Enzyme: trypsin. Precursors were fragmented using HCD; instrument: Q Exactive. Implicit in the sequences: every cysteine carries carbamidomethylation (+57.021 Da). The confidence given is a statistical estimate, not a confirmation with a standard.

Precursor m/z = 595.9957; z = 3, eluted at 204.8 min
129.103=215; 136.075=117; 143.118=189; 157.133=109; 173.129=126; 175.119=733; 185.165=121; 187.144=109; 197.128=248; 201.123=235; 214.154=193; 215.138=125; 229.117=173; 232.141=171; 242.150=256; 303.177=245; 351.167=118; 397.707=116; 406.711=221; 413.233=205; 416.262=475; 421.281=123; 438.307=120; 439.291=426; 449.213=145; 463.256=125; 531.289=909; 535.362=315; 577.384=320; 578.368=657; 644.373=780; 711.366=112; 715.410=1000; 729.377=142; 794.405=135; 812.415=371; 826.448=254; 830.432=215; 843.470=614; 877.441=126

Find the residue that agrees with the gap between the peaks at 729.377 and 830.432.
Peak-to-peak difference 101.055; matches threonine (T), residue mass 101.048.

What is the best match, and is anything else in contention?
1. QIGSLTETLQAIDLAGR (confidence 0.99)

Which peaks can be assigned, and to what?
173.129: int SL-CO, 175.119: y1, 187.144: int LT-CO, 197.128: int LT-H2O, 201.123: int SL, 214.154: a2, 215.138: int LT, 229.117: int ID, 232.141: y2, 242.150: b2, 303.177: y3, 413.233: y8-H2O++, 416.262: y4, 531.289: y5, 644.373: y6, 711.366: b7-H2O, 715.410: y7, 729.377: b7, 812.415: b8-H2O, 826.448: y8-NH3, 830.432: b8, 843.470: y8